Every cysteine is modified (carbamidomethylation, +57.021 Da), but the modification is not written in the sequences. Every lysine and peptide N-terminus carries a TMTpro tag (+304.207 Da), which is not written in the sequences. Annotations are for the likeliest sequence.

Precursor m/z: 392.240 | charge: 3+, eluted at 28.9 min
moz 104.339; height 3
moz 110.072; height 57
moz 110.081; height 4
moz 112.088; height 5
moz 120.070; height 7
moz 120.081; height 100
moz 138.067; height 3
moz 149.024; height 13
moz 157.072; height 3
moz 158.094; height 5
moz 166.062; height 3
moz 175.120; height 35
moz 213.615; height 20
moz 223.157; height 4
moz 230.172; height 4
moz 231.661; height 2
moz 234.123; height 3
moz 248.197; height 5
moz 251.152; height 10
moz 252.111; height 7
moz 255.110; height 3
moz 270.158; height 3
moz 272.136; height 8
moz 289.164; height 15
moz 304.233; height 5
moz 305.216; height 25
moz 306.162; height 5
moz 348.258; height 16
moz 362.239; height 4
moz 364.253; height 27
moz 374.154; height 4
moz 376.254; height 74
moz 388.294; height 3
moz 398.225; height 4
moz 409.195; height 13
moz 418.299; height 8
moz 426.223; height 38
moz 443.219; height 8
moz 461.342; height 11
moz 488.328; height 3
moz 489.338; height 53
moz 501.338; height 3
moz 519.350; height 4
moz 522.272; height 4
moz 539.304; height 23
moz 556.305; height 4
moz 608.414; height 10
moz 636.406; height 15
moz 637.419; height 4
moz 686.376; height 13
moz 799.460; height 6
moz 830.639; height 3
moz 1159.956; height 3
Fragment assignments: 175.12 -> y(1) | 289.16 -> y(2) | 426.22 -> y(3) | 213.62 -> y(3) 2+ | 539.30 -> y(4) | 270.16 -> y(4) 2+ | 686.38 -> y(5) | 799.46 -> y(6) | 376.25 -> b(1) | 489.34 -> b(2) | 636.41 -> b(3) | 158.09 -> y(1)-NH3 | 272.14 -> y(2)-NH3 | 409.20 -> y(3)-NH3 | 348.26 -> a(1) | 461.34 -> a(2) | 608.41 -> a(3) | 223.16 -> internal LH-CO | 251.15 -> internal LH | 252.11 -> internal HN | 110.07 -> imm H | 112.09 -> imm R-NH3 | 120.08 -> imm F | 305.22 -> tag ion
Match: ALFLHNR [99%]
Molecular formula: C48[13C]7H88N14[15N]2O12
Theoretical neutral mass: 1173.6943 Da
Share of listed intensity explained: 79%
Backbone bonds with an ion: 6 of 6
Protein: Integrin alpha-V (Itgav, P43406)
Protein positions: 541-547

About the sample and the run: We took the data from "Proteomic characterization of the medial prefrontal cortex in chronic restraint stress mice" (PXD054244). Species: Mus musculus. The sample: material: medial prefrontal cortex. For digestion, trypsin was used. MS/MS acquired on Orbitrap Fusion Lumos.